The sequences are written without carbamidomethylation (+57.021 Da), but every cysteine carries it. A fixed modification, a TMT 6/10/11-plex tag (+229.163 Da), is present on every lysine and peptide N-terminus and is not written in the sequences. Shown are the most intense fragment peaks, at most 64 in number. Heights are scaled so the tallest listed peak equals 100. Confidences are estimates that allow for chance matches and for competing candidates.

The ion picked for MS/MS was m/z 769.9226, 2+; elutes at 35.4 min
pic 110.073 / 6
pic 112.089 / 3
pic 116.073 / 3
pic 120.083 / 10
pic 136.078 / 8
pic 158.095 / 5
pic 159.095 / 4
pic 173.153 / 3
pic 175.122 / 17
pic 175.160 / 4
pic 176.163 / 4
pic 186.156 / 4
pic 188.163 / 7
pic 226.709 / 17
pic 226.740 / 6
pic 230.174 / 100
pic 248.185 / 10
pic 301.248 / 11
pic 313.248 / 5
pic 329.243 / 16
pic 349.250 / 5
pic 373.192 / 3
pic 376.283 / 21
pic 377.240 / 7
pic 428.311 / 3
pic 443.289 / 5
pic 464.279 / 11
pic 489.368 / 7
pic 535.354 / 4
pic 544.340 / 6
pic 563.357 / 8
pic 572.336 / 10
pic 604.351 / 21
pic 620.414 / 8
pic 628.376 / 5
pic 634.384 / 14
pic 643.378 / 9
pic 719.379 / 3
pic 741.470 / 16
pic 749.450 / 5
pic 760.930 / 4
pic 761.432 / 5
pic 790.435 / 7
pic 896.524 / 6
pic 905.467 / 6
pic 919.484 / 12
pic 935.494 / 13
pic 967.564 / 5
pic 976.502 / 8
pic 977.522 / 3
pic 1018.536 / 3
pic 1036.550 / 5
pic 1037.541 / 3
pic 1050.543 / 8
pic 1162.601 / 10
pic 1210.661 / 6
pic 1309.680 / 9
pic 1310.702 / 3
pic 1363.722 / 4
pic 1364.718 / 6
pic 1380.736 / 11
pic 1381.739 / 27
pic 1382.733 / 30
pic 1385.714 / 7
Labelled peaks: 112.089 immonium R-NH3, 120.083 immonium F, 158.095 y1-NH3, 159.095 immonium W, 175.122 y1, 230.174 intact tag, 349.250 a1, 373.192 y4-NH3, 377.240 b1, 464.279 b2, 535.354 a3, 563.357 b3, 604.351 y6, 634.384 b4, 719.379 y7, 760.930 p-H2O++, 761.432 p-H2O++ 13C, 905.467 y8, 935.494 b6, 976.502 y9, 977.522 y9 13C, 1018.536 b7-H2O, 1036.550 b7, 1037.541 b7 13C, 1162.601 y11, 1364.718 b11
Proposed sequence: FSVAWDTISGAR, firm
Modified residues: only the fixed ones; Formula: C67[13C]4H108N17[15N]O20; Error: +13.9 ppm; Intensity explained: 46%; Backbone bonds with an ion: 8 of 11; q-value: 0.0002; Measured neutral mass: 1537.831 Da; Residues whose order the peaks leave open: I8-A11

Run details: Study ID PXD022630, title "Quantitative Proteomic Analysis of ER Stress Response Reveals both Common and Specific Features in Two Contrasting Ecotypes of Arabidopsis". The biological material was derived from Arabidopsis thaliana. Sample details: material: whole seedlings. Cleaved with trypsin. Tandem mass spectra were obtained on Q Exactive by means of HCD fragmentation.